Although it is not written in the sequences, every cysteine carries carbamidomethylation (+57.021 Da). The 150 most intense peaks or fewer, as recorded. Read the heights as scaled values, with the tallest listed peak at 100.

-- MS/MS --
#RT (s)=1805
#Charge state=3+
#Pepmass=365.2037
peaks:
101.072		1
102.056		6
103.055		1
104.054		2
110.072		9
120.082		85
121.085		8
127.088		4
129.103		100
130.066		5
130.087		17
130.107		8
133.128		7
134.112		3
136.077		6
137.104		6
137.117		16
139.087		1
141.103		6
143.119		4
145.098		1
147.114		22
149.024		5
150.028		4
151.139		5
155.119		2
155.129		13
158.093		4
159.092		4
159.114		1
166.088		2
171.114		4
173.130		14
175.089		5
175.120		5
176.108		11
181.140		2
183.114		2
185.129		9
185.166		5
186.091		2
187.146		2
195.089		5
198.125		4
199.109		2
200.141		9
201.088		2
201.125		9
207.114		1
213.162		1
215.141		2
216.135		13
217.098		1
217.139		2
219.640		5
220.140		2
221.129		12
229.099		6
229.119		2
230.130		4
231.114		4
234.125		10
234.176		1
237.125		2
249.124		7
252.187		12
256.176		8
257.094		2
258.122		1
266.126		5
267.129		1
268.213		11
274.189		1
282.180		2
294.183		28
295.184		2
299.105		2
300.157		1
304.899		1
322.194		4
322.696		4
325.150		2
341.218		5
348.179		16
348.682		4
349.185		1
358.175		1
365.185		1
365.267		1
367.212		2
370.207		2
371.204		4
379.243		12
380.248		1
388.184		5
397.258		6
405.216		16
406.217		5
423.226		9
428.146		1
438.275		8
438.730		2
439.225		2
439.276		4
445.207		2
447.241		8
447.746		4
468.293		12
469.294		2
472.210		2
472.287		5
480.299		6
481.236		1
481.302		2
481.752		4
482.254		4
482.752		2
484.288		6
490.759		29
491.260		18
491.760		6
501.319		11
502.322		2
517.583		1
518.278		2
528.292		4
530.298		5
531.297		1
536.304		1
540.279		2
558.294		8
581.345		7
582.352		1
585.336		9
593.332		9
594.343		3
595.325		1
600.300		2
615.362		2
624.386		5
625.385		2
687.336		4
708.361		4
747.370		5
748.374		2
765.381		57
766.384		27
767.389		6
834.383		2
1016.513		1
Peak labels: y1 +K at 147.114; y2 +F at 294.183; y3 +E at 423.226; y5 +GL at 593.332; y6 +D at 708.361; y7 +G at 765.381; y8++ +K at 447.241; y9++ +S at 490.759; b2 +LS at 201.125; b6 at 558.294; y1-H2O at 129.103; y1-NH3 at 130.087; y3-H2O at 405.216; y7-H2O at 747.370; y8-NH3++ at 438.730; y9-H2O++ at 481.752; b2-H2O at 183.114; b6-H2O at 540.279; a2 at 173.130; a6 at 530.298; int. GLE at 300.157; int. KGDG at 358.175; int. SKGD at 388.184; immonium E at 102.056; immonium F at 120.082; immonium F M+1 at 121.085; y1-H2O M+1 at 130.107; y2 M+1 at 295.184; y3-H2O M+1 at 406.217; y8++ M+1 at 447.746; y9-H2O++ M+1 at 482.254; y9-H2O++ M+2 at 482.752; y9++ M+1 at 491.260; y9++ M+2 at 491.760; a6 M+1 at 531.297; y7-H2O M+1 at 748.374; y7 M+1 at 766.384; y7 M+2 at 767.389
Candidate: LSKGDGLEFK
Conf.: firm, 99%
PTMs: none; Theoretical neutral mass: 1092.5815 Da; Intensity explained: 53%; Source protein: Serine/threonine-protein kinase Chk1 (CHEK1, O14757); Organism: Homo sapiens; Precursor neutral mass: 1092.589 Da; Order not fixed by the main ion series: none

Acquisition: This one is from Homo sapiens. Sample conditions: extract: whole proteome; method: triplex SILAC (light/medium/heavy), basic reversed-phase fractionation, Q Exactive; silac mix: light DMSO, medium lenalidomide 1 uM, heavy lenalidomide 10 uM; fraction: 19. enzyme=trypsin. Which fragmentation method? HCD.